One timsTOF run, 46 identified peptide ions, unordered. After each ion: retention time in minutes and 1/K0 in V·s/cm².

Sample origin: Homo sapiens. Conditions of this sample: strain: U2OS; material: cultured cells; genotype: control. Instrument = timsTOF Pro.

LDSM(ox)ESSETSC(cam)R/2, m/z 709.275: 0.4 min, 1/K0 0.946
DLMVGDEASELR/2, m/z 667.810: 18.4 min, 1/K0 0.976
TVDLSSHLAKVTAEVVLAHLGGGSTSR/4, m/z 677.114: 31.2 min, 1/K0 0.979
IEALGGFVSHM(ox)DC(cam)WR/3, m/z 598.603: 21.1 min, 1/K0 0.885
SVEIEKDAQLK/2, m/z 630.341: 14.6 min, 1/K0 0.955
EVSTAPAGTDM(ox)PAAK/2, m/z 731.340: 6.4 min, 1/K0 0.983
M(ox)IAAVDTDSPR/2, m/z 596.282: 8.8 min, 1/K0 0.944
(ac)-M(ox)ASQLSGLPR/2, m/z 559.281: 15.4 min, 1/K0 0.882
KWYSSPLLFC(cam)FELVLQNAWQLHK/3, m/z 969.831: 46.8 min, 1/K0 1.144
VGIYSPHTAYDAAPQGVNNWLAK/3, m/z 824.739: 23.0 min, 1/K0 0.972
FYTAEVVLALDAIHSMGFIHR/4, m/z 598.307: 38.7 min, 1/K0 0.884
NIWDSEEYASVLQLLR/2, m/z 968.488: 37.0 min, 1/K0 1.153
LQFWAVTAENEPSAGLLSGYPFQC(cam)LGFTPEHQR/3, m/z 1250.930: 36.5 min, 1/K0 1.146
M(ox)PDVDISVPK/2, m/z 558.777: 15.9 min, 1/K0 0.881
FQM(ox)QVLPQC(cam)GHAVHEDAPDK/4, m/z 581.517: 12.3 min, 1/K0 0.898
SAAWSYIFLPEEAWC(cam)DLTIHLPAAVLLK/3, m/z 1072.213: 46.5 min, 1/K0 1.117
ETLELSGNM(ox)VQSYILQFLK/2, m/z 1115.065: 38.8 min, 1/K0 1.234
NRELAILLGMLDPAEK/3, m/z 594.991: 34.2 min, 1/K0 0.911
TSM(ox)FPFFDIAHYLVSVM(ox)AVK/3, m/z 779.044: 40.0 min, 1/K0 0.920
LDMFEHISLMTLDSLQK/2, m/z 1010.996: 34.3 min, 1/K0 1.202
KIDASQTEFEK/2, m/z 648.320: 8.1 min, 1/K0 0.963
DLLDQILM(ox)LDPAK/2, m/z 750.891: 38.1 min, 1/K0 1.021
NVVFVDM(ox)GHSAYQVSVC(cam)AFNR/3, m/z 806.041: 22.7 min, 1/K0 1.056
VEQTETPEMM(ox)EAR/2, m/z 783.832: 9.0 min, 1/K0 0.998
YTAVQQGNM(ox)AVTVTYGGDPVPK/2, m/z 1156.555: 18.2 min, 1/K0 1.255
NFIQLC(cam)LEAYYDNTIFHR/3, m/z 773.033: 33.4 min, 1/K0 0.994
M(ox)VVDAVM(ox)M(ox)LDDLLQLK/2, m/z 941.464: 35.0 min, 1/K0 1.175
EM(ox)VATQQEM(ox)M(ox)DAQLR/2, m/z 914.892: 9.5 min, 1/K0 1.086
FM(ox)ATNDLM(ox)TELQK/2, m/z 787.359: 16.9 min, 1/K0 1.041
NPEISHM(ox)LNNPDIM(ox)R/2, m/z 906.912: 12.8 min, 1/K0 1.119
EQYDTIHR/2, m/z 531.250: 4.2 min, 1/K0 0.861
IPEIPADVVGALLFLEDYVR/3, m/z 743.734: 47.0 min, 1/K0 1.029
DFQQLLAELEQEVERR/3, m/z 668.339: 39.3 min, 1/K0 0.927
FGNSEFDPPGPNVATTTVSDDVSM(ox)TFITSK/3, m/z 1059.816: 28.5 min, 1/K0 1.081
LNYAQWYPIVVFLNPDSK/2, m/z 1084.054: 38.9 min, 1/K0 1.224
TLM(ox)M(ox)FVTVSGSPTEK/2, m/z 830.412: 18.4 min, 1/K0 1.077
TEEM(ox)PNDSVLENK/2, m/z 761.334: 10.0 min, 1/K0 1.017
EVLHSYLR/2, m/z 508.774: 10.8 min, 1/K0 0.869
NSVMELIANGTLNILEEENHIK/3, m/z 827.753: 38.1 min, 1/K0 1.049
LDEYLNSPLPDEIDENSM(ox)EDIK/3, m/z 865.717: 23.9 min, 1/K0 0.990
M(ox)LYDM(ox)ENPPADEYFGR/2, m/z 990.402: 19.3 min, 1/K0 1.154
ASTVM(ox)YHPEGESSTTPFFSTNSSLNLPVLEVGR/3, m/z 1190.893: 31.0 min, 1/K0 1.138
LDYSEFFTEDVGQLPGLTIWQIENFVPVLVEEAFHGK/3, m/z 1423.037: 47.1 min, 1/K0 1.251
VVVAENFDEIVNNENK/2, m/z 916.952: 18.0 min, 1/K0 1.109
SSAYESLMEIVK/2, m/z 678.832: 26.2 min, 1/K0 0.986
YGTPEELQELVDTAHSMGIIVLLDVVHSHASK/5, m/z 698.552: 44.1 min, 1/K0 0.936